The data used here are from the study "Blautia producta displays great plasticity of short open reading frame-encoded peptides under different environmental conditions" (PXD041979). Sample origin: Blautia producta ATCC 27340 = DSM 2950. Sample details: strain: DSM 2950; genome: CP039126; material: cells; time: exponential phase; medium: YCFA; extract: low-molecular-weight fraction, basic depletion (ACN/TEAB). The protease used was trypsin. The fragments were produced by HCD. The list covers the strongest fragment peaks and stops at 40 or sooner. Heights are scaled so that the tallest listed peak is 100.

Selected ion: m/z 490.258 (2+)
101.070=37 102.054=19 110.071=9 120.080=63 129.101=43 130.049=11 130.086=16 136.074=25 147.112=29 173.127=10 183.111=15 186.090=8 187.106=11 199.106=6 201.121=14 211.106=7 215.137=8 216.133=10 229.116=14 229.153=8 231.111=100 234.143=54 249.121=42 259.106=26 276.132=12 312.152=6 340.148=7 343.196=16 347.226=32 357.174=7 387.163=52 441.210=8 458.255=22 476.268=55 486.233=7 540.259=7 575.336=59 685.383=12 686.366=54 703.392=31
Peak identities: 101.070 imm. Q, 102.054 a1, 120.080 imm. F, 129.101 y1-H2O, 130.086 y1-NH3, 147.112 y1, 173.127 LS-CO internal, 183.111 LS-H2O internal, 201.121 LS internal, 211.106 VE-H2O internal, 216.133 y2-H2O, 229.116 VE internal, 234.143 y2, 249.121 a2, 259.106 b2-H2O, 276.132 FQ internal, 343.196 y6-H2O++, 347.226 y3, 357.174 QVE internal, 387.163 b3-H2O, 458.255 y4-H2O, 476.268 y4, 486.233 b4-H2O, 575.336 y5, 685.383 y6-H2O, 686.366 y6-NH3, 703.392 y6
Proposed sequence: EFQVELSK (almost certain)
Modified residues: none | Intensity explained: 78% | Bond coverage: 6 of 7 | Species: Blautia producta | Precursor neutral mass: 978.501 Da | Stretches of unproven order: E1-F2